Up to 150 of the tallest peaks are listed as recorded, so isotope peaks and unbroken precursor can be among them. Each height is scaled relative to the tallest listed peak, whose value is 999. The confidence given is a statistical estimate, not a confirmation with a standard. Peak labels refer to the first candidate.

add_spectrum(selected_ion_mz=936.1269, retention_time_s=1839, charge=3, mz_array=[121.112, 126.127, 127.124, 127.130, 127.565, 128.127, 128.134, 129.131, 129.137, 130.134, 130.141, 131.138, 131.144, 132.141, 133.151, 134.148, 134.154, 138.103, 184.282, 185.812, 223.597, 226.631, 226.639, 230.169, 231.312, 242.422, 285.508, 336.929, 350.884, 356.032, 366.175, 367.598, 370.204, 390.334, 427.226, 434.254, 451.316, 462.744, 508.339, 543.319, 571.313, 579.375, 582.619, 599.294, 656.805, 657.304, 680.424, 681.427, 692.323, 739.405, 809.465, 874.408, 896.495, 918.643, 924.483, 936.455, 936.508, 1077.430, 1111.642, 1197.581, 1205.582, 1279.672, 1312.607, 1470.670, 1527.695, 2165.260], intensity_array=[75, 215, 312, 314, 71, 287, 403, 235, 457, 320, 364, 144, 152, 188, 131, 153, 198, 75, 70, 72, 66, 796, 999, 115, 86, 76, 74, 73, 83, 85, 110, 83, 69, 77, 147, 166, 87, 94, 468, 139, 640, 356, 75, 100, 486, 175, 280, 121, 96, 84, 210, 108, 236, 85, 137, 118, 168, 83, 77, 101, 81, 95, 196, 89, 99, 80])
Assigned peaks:
| m/z | ion |
|---|---|
| 451.32 | y1 +K[TMTpro] |
| 508.34 | y2 +G |
| 579.38 | y3 +A |
| 680.42 | y4 +T |
| 809.47 | y5 +E |
| 896.50 | y6 +S |
| 1279.67 | y10 |
| 434.25 | b1 +[TMTpro]-E |
| 571.31 | b2 +H |
| 739.41 | b4 +PA |
| 370.20 | b4(2+) |
| 427.23 | b6(2+) +GG |
| 924.48 | b7 +A |
| 462.74 | b7(2+) |
| 1197.58 | b10 +SGE |
| 599.29 | b10(2+) |
| 1312.61 | b11 +D |
| 656.81 | b11(2+) |
| 692.32 | b12(2+) +A |
| 1470.67 | b13 +S |
| 1527.70 | b14 +G |
| 543.32 | a2 |
| 126.13 | reporter ion |
| 127.12 | reporter ion |
| 127.13 | reporter ion |
| 128.13 | reporter ion |
| 128.13 | reporter ion |
| 129.13 | reporter ion |
| 129.14 | reporter ion |
| 130.13 | reporter ion |
| 130.14 | reporter ion |
| 131.14 | reporter ion |
| 131.14 | reporter ion |
| 132.14 | reporter ion |
| 133.15 | reporter ion |
| 134.15 | reporter ion |
| 134.15 | reporter ion |
| 657.30 | b11(2+) 13C |
| 681.43 | y4 13C |
Assignment: [TMTpro]-EHPAGGASGEDASGPGTQSETAGK[TMTpro]
Confidence in the match: 0.99
Modified residues: a TMTpro tag on the N-terminus and a TMTpro tag on K24
Calculated mass: 2805.3662 Da
Error: -2.6 ppm
Share of listed intensity explained: 68%
Bonds covered: 16 of 23
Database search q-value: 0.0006
Precursor neutral mass: 2805.359 Da
Order not shown by the fragments: P3-A4, S8-E10, P15-Q18

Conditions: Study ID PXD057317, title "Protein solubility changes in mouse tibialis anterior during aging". The sample material stems from Mus musculus. Experimental condition: material: tibialis anterior muscle; fraction: 30. Proteolysis: trypsin. The measurements used Orbitrap Exploris 480 as the mass spectrometer and HCD for fragmentation.